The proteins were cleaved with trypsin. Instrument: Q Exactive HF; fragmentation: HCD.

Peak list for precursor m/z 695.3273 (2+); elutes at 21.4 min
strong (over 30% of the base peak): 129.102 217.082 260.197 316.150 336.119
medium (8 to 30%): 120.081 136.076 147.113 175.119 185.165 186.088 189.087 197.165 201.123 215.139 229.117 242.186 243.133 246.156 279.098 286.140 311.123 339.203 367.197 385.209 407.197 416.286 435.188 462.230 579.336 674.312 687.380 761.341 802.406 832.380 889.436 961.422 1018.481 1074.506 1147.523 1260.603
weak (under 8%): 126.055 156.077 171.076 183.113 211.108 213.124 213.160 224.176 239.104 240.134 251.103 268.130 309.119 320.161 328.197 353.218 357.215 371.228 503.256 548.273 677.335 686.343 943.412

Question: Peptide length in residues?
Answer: Length: 13 residues.

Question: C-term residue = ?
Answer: It is arginine (R).

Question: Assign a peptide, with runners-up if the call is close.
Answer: SEVIEASPDGTER
Match confidence: 99%

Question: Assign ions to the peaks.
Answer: y1+ 175.119 | a2+ 189.087 | b2+ 217.082 | b3+ 316.150 | y4+ 462.230 | y6+ 674.312 | y7+ 761.341 | y8+ 832.380 | y9-H2O+ 943.412 | y9+ 961.422 | y10+ 1074.506